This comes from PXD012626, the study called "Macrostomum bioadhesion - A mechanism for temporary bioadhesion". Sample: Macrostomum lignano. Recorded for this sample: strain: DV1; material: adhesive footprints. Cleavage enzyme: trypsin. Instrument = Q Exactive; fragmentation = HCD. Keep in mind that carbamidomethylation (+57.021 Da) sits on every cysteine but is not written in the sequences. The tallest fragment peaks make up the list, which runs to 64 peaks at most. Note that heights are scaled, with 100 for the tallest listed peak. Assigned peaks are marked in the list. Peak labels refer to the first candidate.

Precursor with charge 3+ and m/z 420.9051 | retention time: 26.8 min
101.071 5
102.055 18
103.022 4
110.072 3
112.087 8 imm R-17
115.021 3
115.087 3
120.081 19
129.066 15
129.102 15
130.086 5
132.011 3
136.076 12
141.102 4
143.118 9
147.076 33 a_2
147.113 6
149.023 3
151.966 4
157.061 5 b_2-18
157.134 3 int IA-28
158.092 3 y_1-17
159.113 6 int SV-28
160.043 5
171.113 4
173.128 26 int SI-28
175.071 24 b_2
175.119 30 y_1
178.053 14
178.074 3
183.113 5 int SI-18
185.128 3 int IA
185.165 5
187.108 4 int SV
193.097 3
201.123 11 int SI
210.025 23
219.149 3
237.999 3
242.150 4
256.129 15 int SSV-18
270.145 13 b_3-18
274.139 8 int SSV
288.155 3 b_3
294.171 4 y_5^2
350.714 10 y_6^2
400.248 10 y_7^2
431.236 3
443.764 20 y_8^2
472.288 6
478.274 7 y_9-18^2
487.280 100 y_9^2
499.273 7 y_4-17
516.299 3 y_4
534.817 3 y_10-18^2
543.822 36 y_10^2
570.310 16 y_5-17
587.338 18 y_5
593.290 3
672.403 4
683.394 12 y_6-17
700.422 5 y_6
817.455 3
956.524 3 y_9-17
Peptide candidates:
* SSISSVIAANRR (prob. 0.99)
Modified residues: none
Elemental formula: C51H93N19O18
Share of listed intensity explained: 67%
Cleavages seen: 8 of 11
Order not shown by the fragments: A9-R11